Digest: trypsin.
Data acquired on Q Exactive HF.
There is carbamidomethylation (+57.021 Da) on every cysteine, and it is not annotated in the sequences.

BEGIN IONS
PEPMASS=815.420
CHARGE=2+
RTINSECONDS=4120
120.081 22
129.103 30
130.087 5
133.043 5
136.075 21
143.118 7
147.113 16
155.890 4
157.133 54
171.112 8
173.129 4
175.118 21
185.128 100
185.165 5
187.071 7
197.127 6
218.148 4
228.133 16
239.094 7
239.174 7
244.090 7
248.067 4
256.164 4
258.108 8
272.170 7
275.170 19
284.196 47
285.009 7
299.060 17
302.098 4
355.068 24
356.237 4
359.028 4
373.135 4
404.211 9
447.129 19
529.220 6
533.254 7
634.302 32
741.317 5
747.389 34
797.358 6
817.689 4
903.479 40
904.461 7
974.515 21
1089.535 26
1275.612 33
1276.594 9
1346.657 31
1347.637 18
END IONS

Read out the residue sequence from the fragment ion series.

Precursor at m/z 815.420 and 2+, hence neutral mass 1628.825 Da.

y ions, from the C-terminus, starting at water plus a proton (19.018):
y1 147.113: +128.095 = K
y2 218.148: +71.035 = A
y3 275.170: +57.022 = G
y4 404.211: +129.041 = E
y5 533.254: +129.043 = E
y6 634.302: +101.048 = T
y7 747.389: +113.087 = L/I
y 903.479: +156.090 = a gap that fits R, or G + V (order open)
y 974.515: +71.036 = A
y 1089.535: +115.020 = D
y 1275.612: +186.077 = a gap that fits W, or A + D, or E + G (order open)
y 1346.657: +71.045 = A
How far from the last y ion to MH+? 283.18 = a gap, not read here

From the N-terminus, the b series, with one proton (1.007) as its origin:
b2 185.128: +184.121 = a gap that fits A + L/I (order open)
b3 284.196: +99.068 = V

What the steps support is <184.121>VA<186.077>DA<156.090>LTEEGAK; they leave the rest open. Read L as L or I.

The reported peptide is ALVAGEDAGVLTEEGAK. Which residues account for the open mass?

AL weighs 184.121, for the gap of 184.121.
GE weighs 186.064, for the gap of 186.077.
GV weighs 156.090, for the gap of 156.090.
Its calculated mass is 1628.826 Da, and the precursor gives 1628.825.

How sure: 99%
Peak annotations: b2 = 185.13, a2 = 157.13, b3 = 284.20, y9 = 903.48, y7 = 747.39, y13 = 1275.61, y6 = 634.30, y14 = 1346.66, y1-H2O = 129.10, y11 = 1089.54, y10 = 974.52, y3 = 275.17, y1 = 147.11, VAG internal = 228.13, y4 = 404.21, AGE internal = 258.11, VA internal = 171.11, y5 = 533.25, GE internal = 187.07, VA-CO internal = 143.12, DAG internal = 244.09, y1-NH3 = 130.09, GED internal = 302.10, AGED internal = 373.14, y2 = 218.15